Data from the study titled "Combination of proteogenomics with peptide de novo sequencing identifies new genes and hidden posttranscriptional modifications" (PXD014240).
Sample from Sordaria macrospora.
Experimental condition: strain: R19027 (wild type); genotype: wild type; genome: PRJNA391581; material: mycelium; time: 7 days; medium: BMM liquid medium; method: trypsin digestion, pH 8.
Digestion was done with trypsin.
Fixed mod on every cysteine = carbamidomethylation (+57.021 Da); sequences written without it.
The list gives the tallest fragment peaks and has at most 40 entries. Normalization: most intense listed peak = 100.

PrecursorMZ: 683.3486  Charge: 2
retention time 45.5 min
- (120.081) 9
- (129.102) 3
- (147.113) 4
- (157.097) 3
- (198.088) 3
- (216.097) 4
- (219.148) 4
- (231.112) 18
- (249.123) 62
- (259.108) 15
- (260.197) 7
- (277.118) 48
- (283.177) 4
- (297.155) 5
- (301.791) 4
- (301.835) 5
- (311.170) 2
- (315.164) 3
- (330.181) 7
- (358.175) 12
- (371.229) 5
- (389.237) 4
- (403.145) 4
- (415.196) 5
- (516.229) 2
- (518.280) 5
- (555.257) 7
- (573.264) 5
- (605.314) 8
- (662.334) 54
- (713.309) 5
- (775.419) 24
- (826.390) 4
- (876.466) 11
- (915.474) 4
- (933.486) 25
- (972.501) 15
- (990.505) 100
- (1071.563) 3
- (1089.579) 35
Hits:
* EFVGGTIGSEELK - 99%
Theoretical neutral mass: 1364.6824 Da
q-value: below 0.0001
Species: Sordaria macrospora
Ion assignments:
120.081	imm. F
129.102	y1-18
147.113	y1
157.097	internal VG
198.088	internal GGT-18
216.097	internal GGT
249.123	a2
259.108	b2-18
260.197	y2
277.118	b2
315.164	internal VGGT
358.175	b3-18
371.229	y3-18
389.237	y3
403.145	internal GSEE
415.196	b4-18
518.280	y4
573.264	b6-18
605.314	y5
662.334	y6
775.419	y7
876.466	y8
915.474	y9-18
933.486	y9
972.501	y10-18
990.505	y10
1071.563	y11-18
1089.579	y11